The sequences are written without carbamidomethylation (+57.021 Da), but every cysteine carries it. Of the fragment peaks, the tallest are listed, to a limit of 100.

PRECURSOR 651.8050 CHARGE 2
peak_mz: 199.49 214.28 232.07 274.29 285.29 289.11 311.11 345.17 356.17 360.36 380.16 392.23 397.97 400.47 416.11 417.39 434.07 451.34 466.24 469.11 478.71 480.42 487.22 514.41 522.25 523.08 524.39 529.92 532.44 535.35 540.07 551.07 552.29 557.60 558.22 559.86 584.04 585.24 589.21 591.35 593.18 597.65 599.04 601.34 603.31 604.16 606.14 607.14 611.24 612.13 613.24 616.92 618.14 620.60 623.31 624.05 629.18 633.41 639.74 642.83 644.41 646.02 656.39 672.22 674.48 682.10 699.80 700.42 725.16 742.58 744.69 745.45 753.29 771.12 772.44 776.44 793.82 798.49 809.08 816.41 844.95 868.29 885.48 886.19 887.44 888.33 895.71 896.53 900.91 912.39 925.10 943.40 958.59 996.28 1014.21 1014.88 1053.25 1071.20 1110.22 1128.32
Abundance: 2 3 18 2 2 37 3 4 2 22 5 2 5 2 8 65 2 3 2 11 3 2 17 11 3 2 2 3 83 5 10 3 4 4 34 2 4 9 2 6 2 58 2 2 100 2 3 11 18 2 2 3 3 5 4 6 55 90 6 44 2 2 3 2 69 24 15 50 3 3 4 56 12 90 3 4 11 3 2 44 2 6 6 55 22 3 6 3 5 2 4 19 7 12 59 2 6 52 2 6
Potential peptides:
1) SDAAAAAAAADGAGGR (confidence 0.99)
Molecular formula: C50H83N19O22
Error: -0.4 ppm
Share of listed intensity explained: 70%
Cleavages seen: 11 of 15
Protein match: Major ampullate spidroin 3C variant 1 (MaSp3C1, A0A8X6USJ2)
Taxon: Nephila pilipes
Observed mass: 1301.595 Da
Explained peaks: 232.07 y2, 289.11 y3, 360.36 y4, 417.39 y5, 532.44 y6, 603.31 y7, 674.48 y8, 745.45 y9, 816.41 y10, 887.44 y11, 958.59 y12, 345.17 b4, 416.11 b5, 487.22 b6, 558.22 b7, 629.18 b8, 700.42 b9, 771.12 b10, 886.19 b11, 943.40 b12, 1014.21 b13, 585.24 y7-H2O, 656.39 y8-H2O, 798.49 y10-H2O, 469.11 b6-H2O, 540.07 b7-H2O, 611.24 b8-H2O, 753.29 b10-H2O, 868.29 b11-H2O, 996.28 b13-H2O, 642.83 parent-H2O^2, 604.16 y7 isotope, 612.13 b8-H2O isotope, 888.33 y11 isotope

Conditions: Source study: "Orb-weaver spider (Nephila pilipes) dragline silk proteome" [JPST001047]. Organism(s): Nephila pilipes. The digest was prepared with trypsin. What were the spectra measured on? LTQ Orbitrap. Fragment masses are of low resolution, good to about 0.5 m/z.